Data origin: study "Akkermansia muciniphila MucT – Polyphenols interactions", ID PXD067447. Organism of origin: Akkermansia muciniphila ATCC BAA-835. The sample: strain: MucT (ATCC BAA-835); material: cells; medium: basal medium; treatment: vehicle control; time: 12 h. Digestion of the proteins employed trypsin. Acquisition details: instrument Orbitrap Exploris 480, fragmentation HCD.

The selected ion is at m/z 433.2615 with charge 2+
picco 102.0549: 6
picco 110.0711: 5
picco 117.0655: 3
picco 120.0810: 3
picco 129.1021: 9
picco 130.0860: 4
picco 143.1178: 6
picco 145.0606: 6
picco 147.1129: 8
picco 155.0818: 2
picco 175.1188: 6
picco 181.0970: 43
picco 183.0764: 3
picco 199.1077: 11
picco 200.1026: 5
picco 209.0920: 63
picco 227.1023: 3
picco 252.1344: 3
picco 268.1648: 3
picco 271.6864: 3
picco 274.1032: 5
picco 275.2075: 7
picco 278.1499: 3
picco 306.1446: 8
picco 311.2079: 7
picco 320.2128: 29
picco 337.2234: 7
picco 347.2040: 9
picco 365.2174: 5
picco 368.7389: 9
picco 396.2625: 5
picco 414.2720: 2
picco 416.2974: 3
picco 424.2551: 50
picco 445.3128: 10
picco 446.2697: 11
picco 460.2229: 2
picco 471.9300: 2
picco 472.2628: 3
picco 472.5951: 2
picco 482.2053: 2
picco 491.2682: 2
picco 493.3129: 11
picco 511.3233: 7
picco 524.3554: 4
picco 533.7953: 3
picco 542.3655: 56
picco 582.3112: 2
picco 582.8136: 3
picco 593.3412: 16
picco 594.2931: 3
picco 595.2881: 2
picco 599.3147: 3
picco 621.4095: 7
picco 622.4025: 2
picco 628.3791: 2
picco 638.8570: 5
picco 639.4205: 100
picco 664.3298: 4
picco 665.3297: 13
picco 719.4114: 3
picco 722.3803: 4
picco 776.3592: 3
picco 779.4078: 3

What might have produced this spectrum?
EPPPGIKK, probability 0.99

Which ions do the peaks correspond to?
a(1)+ 102.0549
y(1)-H2O+ 129.1021
y(1)-NH3+ 130.0860
y(1)+ 147.1129
internal PG 155.0818
a(2)+ 199.1077
b(2)-H2O+ 209.0920
b(2)+ 227.1023
internal PPG 252.1344
internal PGI 268.1648
y(5)++ 271.6864
y(2)+ 275.2075
b(3)-H2O+ 306.1446
y(6)++ 320.2128
internal PPGI 365.2174
y(7)++ 368.7389
internal PGIK 396.2625
precursor-H2O++ 424.2551
y(4)+ 445.3128
b(5)-H2O+ 460.2229
internal PPGIK 493.3129
y(5)+ 542.3655
y(6)+ 639.4205
b(7)+ 719.4114

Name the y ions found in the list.
y1, y2, y4, y5, y6 and y7.

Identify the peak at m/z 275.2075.
The ion at m/z 275.2075 is y(2)+, corresponding to the last 2 residues (KK), charge 1+.

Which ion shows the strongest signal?
That peak, m/z 639.4205, is y(6)+: the last 6 residues (PPGIKK), charge 1+.